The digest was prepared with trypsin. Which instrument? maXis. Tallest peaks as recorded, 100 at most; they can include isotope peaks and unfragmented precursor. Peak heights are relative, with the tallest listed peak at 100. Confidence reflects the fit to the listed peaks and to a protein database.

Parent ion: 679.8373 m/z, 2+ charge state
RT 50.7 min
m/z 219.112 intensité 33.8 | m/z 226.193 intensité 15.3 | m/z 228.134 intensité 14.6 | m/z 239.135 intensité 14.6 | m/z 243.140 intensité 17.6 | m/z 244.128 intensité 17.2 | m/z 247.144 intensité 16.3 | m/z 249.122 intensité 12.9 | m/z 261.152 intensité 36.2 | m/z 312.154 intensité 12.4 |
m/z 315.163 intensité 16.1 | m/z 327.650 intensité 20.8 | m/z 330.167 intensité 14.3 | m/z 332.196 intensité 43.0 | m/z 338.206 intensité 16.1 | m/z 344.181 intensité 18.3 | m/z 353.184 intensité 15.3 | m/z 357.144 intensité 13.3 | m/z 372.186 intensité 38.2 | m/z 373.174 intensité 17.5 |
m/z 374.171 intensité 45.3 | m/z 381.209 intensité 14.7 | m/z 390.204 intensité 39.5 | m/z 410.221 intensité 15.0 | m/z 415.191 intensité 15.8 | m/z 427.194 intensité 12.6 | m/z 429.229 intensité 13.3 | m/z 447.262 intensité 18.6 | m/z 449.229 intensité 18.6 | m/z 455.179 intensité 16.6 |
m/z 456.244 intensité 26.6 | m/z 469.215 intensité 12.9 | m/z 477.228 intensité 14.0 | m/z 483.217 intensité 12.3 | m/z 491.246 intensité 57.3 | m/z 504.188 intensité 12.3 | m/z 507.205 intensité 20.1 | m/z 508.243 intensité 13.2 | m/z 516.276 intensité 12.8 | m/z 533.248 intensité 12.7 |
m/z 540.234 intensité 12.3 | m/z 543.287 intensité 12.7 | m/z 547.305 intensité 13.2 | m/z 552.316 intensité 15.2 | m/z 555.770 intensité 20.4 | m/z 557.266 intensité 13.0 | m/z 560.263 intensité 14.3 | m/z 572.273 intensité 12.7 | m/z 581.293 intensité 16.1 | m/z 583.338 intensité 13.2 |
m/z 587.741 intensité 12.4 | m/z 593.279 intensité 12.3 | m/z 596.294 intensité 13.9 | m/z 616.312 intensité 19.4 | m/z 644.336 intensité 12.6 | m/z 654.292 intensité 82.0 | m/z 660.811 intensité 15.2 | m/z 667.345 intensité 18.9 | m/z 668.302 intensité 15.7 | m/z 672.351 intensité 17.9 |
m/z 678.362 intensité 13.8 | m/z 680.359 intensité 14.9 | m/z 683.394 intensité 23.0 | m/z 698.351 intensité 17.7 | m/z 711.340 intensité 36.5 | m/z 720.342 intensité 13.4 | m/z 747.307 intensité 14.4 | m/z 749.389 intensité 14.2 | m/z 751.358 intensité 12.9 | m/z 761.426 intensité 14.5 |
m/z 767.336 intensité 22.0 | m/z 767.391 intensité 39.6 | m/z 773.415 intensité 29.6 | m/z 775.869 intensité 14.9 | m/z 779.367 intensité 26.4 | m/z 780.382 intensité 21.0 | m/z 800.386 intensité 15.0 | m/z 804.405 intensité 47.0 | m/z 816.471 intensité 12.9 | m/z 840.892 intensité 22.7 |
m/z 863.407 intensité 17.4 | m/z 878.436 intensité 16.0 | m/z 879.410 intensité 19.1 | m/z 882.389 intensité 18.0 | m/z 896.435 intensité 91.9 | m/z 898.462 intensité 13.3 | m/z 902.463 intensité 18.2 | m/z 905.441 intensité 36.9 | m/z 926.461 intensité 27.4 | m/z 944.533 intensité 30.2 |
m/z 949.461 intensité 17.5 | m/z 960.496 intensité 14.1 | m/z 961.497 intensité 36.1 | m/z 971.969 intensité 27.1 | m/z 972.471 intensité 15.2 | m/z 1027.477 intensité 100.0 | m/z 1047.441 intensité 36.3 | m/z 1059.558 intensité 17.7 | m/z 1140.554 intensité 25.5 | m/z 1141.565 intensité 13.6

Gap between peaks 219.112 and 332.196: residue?
The gap comes to 113.084. The residue that fits is leucine or isoleucine (L/I), residue mass 113.084.

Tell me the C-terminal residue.
Lysine (K)

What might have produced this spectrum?
* FALMEIYTENK - firm, 99%

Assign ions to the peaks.
mz,ion
219.112,b2
244.128,y2-NH3
261.152,y2
332.196,b3
372.186,y3-H2O
373.174,y3-NH3
374.171,LME internal
491.246,y4
749.389,y6-H2O
767.391,y6
879.410,y7-NH3
896.435,y7
1027.477,y8
1140.554,y9
1141.565,y9 M+1

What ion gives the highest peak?
At m/z 1027.477 the ion is y8, which denotes the last 8 residues (MEIYTENK), charge 1+.

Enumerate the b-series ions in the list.
b2 and b3.

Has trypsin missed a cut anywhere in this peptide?
Missed sites: 0.